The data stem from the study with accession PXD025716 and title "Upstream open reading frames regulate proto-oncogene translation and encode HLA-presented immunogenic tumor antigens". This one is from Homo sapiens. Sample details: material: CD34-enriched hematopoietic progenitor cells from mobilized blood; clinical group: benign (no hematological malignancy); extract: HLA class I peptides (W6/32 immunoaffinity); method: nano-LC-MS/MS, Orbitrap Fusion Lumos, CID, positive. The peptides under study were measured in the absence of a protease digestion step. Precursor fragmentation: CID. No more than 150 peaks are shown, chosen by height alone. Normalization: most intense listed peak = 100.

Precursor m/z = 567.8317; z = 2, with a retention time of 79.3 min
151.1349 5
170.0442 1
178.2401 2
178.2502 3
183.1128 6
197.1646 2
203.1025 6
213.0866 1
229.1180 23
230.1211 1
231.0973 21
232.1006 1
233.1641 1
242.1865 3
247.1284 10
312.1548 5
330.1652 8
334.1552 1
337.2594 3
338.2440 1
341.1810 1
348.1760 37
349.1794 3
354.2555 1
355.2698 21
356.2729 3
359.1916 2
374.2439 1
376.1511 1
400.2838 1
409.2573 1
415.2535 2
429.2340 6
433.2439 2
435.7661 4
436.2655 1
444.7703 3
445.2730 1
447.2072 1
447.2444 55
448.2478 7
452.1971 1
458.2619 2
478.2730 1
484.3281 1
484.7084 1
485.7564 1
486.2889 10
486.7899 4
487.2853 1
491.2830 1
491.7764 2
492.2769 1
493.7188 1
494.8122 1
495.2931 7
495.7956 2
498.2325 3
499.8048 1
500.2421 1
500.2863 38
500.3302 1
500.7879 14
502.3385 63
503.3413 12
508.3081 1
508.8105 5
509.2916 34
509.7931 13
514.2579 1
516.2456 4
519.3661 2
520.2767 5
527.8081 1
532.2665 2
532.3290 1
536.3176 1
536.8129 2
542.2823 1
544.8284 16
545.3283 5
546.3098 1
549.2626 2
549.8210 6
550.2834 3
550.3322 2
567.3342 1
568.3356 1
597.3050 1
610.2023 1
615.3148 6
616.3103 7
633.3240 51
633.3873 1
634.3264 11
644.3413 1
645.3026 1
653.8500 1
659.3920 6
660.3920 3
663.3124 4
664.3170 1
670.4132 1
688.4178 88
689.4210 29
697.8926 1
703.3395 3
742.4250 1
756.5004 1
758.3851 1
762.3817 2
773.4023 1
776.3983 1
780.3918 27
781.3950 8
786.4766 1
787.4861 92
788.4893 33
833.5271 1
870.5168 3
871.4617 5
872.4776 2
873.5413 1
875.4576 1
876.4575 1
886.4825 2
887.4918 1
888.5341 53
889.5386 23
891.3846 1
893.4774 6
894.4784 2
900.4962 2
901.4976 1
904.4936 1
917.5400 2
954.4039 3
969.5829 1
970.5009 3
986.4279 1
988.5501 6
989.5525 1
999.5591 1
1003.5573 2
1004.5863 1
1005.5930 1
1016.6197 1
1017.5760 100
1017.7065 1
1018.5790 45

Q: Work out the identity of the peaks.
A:
- y2 +EV, 247.1284
- y3 +T, 348.1760
- y4 +V, 447.2444
- y5 +W, 633.3240
- y6 +F, 780.3918
- y7 +L, 893.4774
- b2 +KL, 242.1865
- b3 +L, 355.2698
- b4 +F, 502.3385
- b5 +W, 688.4178
- b6 +V, 787.4861
- b7 +T, 888.5341
- b7++, 444.7703
- b8 +E, 1017.5760
- b8++, 509.2916
- y2-H2O, 229.1180
- y3-H2O, 330.1652
- y4-H2O, 429.2340
- y5-H2O, 615.3148
- y6-H2O, 762.3817
- y7-H2O, 875.4576
- y8-H2O, 988.5501
- b3-H2O, 337.2594
- b3-NH3, 338.2440
- b4-H2O, 484.3281
- b5-H2O, 670.4132
- b7-H2O, 870.5168
- b7-H2O++, 435.7661
- b8-H2O, 999.5591
- b8-H2O++, 500.2863
- internal-TE-CO, 203.1025
- internal-TE-H2O, 213.0866
- internal-TE, 231.0973
- internal-FW, 334.1552
- internal-LLF, 374.2439
- internal-WVTE, 516.2456
- internal-LFWV, 546.3098
- y2-H2O M+1, 230.1211
- internal-TE M+1, 232.1006
- y3 M+1, 349.1794
- b3 M+1, 356.2729
- b7-H2O++ M+1, 436.2655
- b7++ M+1, 445.2730
- y4 M+1, 448.2478
- b8-H2O++ M+1, 500.7879
- b4 M+1, 503.3413
- b8++ M+1, 509.7931
- y5 M+1, 634.3264
- b5 M+1, 689.4210
- y6 M+1, 781.3950
- b6 M+1, 788.4893
- y7-H2O M+1, 876.4575
- b7 M+1, 889.5386
- y7 M+1, 894.4784
- y8-H2O M+1, 989.5525
- b8 M+1, 1018.5790

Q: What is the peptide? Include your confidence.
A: KLLFWVTEV (very high)

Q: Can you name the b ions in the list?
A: b2, b3, b4, b5, b6, b7 and b8.